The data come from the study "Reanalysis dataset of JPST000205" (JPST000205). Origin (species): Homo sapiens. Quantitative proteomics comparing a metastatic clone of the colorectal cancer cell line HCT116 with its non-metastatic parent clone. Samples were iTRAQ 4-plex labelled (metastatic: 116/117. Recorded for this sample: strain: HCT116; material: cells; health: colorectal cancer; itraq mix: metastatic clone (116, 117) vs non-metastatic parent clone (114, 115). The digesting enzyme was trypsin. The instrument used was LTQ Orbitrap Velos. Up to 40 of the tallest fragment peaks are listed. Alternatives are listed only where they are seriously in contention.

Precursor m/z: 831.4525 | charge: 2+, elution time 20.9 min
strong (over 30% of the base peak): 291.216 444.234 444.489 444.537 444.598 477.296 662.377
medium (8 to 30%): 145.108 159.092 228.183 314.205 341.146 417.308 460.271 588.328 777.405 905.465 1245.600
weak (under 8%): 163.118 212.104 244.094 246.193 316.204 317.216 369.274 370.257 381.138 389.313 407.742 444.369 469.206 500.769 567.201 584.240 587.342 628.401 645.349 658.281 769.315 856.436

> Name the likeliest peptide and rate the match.
1. (+144.10)-K(+144.10)PNEGADGQWK(+144.10) (high)

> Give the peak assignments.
{"291.216": "y1", "477.296": "y2", "662.377": "y4", "777.405": "y5", "905.465": "y7", "1245.600": "y10", "417.308": "b1", "628.401": "b3", "407.742": "b5²⁺", "500.769": "b7²⁺", "460.271": "y2-NH3", "587.342": "y3-H2O", "588.328": "y3-NH3", "645.349": "y4-NH3", "444.234": "y7-H2O²⁺", "389.313": "a1", "212.104": "internal-PN", "244.094": "internal-NE", "341.146": "internal-PNE", "469.206": "internal-PNEGA", "159.092": "imm W", "145.108": "tag ion"}

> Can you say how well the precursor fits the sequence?
Calc. m/z 831.4522, error +0.4 ppm.

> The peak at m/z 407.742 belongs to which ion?
The peak at m/z 407.742 is the ion b5²⁺, which here means the first 5 residues (KPNEG), charge 2+.

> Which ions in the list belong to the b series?
b1, b3, b5 and b7.

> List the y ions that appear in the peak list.
y1, y2, y4, y5, y7 and y10.